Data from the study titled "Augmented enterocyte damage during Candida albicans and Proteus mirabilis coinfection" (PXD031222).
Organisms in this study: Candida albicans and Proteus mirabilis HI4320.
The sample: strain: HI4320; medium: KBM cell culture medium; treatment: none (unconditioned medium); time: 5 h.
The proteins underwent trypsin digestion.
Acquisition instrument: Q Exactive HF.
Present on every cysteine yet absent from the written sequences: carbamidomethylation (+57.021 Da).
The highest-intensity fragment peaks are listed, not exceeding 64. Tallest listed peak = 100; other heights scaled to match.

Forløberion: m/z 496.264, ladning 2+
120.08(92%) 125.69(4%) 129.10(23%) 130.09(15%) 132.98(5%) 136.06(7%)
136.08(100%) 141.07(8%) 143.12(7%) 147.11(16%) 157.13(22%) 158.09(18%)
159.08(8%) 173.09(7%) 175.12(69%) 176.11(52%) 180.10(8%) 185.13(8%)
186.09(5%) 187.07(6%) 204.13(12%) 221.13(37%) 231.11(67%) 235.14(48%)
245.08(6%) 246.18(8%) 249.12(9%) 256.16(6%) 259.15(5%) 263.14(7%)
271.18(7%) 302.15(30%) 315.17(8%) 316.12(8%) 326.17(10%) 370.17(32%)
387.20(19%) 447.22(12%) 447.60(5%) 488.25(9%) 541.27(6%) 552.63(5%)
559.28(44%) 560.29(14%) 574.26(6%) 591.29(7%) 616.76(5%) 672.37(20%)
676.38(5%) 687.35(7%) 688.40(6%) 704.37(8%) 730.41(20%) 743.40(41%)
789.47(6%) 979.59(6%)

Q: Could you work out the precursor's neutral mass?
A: Taking the proton mass 1.00728 off the m/z and then multiplying by 2 gives 990.513 Da.

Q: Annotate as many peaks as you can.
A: 175.12 -> y1+ +R, 387.20 -> y3+ +PD, 488.25 -> y4+ +T, 559.28 -> y5+ +A, 672.37 -> y6+ +I, 743.40 -> y7+ +A, 249.12 -> b2+ +FT, 158.09 -> y1-NH3+, 370.17 -> y3-NH3+, 541.27 -> y5-H2O+, 231.11 -> b2-H2O+, 302.15 -> b3-H2O+, 221.13 -> a2+, 157.13 -> internal AI-CO, 173.09 -> internal TA, 185.13 -> internal AI, 256.16 -> internal AIA, 120.08 -> immonium F

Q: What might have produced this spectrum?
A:
* FTAIATPDR [99%]

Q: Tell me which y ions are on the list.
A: y1, y3, y4, y5, y6 and y7.

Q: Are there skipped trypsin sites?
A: Zero missed sites.

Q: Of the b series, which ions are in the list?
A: b2.